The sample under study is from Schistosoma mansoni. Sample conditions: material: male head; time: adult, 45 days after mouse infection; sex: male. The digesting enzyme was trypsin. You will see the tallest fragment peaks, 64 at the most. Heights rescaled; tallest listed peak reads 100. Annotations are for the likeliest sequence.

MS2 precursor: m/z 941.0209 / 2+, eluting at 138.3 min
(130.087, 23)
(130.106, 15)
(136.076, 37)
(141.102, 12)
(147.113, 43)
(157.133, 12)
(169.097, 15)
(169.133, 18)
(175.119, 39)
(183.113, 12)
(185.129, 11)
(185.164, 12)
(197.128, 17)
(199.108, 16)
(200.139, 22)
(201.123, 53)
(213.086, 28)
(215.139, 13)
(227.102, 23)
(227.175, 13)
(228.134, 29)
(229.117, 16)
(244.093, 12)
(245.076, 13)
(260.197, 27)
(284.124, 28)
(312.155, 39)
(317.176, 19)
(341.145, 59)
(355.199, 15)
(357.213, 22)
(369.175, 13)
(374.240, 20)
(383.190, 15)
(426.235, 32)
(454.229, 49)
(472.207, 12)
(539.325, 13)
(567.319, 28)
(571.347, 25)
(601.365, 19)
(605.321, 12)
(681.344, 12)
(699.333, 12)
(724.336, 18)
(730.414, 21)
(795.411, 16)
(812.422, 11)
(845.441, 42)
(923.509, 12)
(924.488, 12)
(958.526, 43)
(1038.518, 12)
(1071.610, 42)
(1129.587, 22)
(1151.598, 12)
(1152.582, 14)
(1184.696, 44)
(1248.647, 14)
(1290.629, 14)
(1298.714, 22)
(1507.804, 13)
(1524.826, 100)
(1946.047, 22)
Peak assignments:
ion	m/z
y1+	147.11
y2+	260.20
y3+	374.24
y5+	601.37
y6+	730.41
y7+	845.44
y8+	958.53
y9+	1071.61
y10+	1184.70
y11+	1298.71
y13+	1524.83
b2+	229.12
b3+	357.21
b8+	923.51
b13+	1507.80
y1-NH3+	130.09
b10-H2O++	567.32
a2+	201.12
int. PEN	341.15
int. KPE	355.20
int. PENI	454.23
int. LDEN	472.21
Peptide: DLKPENILLDENLNIK
P(correct): 0.99
Mods: none
Elemental formula: C83H141N21O28
Monoisotopic mass: 1880.0255 Da
Intensity explained: 49%
Protein match: phosphorylase kinase (G4V683)
Neutral mass: 1880.027 Da
Order not shown by the fragments: D1-L2, P4-E5, N12-L13